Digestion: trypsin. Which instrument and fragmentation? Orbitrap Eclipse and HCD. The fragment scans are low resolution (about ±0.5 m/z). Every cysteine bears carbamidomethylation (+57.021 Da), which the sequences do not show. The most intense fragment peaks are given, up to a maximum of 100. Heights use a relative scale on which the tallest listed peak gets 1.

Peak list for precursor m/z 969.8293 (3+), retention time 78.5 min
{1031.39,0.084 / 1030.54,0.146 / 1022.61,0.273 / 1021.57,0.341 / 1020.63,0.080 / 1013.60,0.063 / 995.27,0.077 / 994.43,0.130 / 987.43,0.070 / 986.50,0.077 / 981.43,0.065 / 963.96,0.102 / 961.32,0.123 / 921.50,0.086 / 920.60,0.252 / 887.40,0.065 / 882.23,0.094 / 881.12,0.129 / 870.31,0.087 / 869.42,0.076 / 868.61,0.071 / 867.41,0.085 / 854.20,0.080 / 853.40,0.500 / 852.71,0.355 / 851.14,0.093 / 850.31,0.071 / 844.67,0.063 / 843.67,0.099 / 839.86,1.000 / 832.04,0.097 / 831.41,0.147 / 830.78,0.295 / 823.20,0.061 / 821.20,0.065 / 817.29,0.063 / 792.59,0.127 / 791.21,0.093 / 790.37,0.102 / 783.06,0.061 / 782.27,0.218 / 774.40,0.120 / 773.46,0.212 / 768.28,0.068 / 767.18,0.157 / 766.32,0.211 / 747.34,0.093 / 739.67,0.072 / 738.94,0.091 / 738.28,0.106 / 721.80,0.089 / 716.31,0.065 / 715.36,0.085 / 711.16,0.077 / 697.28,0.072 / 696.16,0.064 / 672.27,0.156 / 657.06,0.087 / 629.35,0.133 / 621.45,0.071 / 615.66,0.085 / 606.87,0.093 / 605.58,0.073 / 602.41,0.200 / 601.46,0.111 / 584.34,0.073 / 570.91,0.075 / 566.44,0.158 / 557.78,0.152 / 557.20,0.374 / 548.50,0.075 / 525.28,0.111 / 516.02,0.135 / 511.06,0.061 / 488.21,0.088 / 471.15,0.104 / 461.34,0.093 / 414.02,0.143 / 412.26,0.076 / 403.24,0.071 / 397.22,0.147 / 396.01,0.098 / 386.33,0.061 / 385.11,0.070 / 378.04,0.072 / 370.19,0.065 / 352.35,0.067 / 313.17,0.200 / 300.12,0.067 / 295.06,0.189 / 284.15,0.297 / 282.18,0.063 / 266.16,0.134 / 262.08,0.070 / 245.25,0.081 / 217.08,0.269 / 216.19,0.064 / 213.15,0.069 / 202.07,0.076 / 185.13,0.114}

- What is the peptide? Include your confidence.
  PFGTLLHTYTVPSQTGGETFTFQIHK (confidence 99%)

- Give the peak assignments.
  * 217.08 = a2
* 245.25 = b2
* 266.16 = y2-H2O
* 284.15 = y2
* 397.22 = y3
* 403.24 = b4
* 516.02 = b9 2+ or b5
* 525.28 = y4
* 566.44 = b10 2+
* 629.35 = b6
* 672.27 = y5
* 747.34 = y13 2+
* 766.32 = b7
* 773.46 = y6
* 774.40 = y6 13C
* 839.86 = y15 2+
* 851.14 = b16 2+
* 867.41 = b8
* 920.60 = y7
* 921.50 = y7 13C
* 963.96 = precursor-H2O 3+
* 994.43 = b19 2+
* 1021.57 = y8
* 1022.61 = y8 13C
* 1030.54 = b9
* 1031.39 = b9 13C

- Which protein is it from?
  Histone acetyltransferase type B catalytic subunit (Hat1, Q8BY71), residues 135 to 160.

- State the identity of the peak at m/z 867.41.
  Assignment for m/z 867.41: b8, i.e. the first 8 residues (PFGTLLHT), charge 1+.

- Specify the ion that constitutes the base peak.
  For m/z 839.86, the assignment is y15 2+: the last 15 residues (PSQTGGETFTFQIHK), charge 2+.

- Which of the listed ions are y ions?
  y2, y3, y4, y5, y6, y7, y8, y13 and y15.